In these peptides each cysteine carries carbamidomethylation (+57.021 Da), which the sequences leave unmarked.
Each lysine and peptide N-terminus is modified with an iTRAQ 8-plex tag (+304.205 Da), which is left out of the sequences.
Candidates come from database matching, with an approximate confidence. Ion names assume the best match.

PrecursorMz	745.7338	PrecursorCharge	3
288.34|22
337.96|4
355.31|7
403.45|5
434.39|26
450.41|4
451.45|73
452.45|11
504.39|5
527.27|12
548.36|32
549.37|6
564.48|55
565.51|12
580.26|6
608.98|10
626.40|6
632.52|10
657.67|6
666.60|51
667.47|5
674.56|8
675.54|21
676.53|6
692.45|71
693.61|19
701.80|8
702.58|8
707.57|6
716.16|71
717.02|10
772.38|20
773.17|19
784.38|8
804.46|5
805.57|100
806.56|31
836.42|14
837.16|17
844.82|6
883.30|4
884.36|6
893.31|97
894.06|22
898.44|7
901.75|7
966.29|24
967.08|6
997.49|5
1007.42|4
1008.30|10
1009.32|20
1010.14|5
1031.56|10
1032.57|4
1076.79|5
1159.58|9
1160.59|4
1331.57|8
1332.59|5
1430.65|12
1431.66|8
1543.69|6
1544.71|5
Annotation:
451.45	y_1 +K
564.48	y_2 +I
692.45	y_3 +Q
805.57	y_4 +I
1076.79	y_7 +GDV
844.82	y_12^2+
901.75	y_13^2+ +N
548.36	b_2 +EN
1031.56	b_6
1159.58	b_7 +Q
580.26	b_7^2+
608.98	b_8^2+ +G
1331.57	b_9 +D
666.60	b_9^2+
1430.65	b_10 +V
1543.69	b_11 +I
772.38	b_11^2+
836.42	b_12^2+ +Q
893.31	b_13^2+ +I
674.56	y_3-H2O
675.54	y_3-NH3
434.39	b_1 or y_1-NH3
716.16	y_10^2+ or b_10^2+
452.45	y_1 13C
549.37	b_2 13C
565.51	y_2 13C
676.53	y_3-NH3 13C
693.61	y_3 13C
806.56	y_4 13C
1032.57	b_6 13C
1160.59	b_7 13C
1332.59	b_9 13C
1431.66	b_10 13C
1544.71	b_11 13C
What it could be:
#1 ENPCPEQGDVIQIK (prob. 0.99)
Mods: only the fixed ones
Formula: C82[13C]14H159N25[15N]2O31S
Calculated mass: 2234.1826 Da
Precursor mass error: -1.4 ppm
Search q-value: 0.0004
Observed mass: 2234.180 Da
Residues whose order the peaks leave open: P3-E6

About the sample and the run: In terms of species, the sample is from Rattus rattus. Sample conditions: material: INS-1E insulinoma cells; strain: INS-1E. The peptides come from proteins digested with trypsin. Fragmentation: CID; instrument: LTQ Orbitrap Velos. Fragment masses are of low resolution, good to about 0.5 m/z.